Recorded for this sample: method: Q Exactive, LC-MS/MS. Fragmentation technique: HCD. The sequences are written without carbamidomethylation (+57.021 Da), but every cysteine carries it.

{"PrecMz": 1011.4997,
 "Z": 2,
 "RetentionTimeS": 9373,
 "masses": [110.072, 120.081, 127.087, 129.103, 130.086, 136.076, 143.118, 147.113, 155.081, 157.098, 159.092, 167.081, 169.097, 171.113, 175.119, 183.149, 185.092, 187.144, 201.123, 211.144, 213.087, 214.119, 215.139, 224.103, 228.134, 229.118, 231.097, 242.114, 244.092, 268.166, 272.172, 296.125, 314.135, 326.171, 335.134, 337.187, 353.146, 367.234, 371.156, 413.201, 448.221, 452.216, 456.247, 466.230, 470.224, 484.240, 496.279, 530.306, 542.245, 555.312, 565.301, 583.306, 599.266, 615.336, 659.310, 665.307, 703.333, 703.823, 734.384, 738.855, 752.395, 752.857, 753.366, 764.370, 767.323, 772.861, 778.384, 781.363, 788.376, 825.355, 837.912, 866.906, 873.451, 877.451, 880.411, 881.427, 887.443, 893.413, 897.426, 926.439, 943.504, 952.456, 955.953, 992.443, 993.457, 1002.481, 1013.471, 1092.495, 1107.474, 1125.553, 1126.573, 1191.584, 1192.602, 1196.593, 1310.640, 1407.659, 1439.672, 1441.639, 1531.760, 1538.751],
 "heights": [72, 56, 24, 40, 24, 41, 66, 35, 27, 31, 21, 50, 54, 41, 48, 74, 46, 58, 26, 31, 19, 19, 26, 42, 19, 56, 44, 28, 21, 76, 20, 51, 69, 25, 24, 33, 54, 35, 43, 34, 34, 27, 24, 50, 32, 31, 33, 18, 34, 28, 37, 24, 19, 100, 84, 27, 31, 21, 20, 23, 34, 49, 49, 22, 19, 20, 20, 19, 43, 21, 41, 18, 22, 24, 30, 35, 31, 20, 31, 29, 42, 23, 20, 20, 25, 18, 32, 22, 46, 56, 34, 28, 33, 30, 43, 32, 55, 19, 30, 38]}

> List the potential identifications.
{"IGPSEVENALMEHPAVVET": "99%"}

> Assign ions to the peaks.
615.336 y6, 752.395 y7 +H, 881.427 y8 +E, 1125.553 y10 +LM, 1196.593 y11 +A, 1310.640 y12 +N, 1439.672 y13 +E, 1538.751 y14 +V, 926.439 y17++ +PSE, 171.113 b2 +IG, 268.166 b3 +P, 484.240 b5 +SE, 583.306 b6 +V, 897.426 b9 +ENA, 1407.659 b13, 752.857 b14++ +P, 788.376 b15++ +A, 837.912 b16++ +V, 887.443 b17++ +V, 231.097 y2-H2O, 734.384 y7-H2O, 337.187 b4-H2O, 466.230 b5-H2O, 565.301 b6-H2O, 880.411 b9-NH3, 143.118 a2, 456.247 a5, 555.312 a6, 1002.481 precursor-H2O++, 224.103 int GPS-H2O, 242.114 int GPS, 296.125 int PSE-H2O, 314.135 int PSE, 367.234 int PAVV, 371.156 int GPSE, 413.201 int PSEV, 496.279 int PAVVE, 542.245 int PSEVE, 110.072 immonium H

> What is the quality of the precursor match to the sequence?
The theoretical m/z is 1011.4961, which gives an error of +3.6 ppm.

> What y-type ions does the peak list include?
y6, y7, y8, y10, y11, y12, y13, y14 and y17.

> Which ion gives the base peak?
The annotation at m/z 615.336 is y6, which stands for the last 6 residues (PAVVET), charge 1+.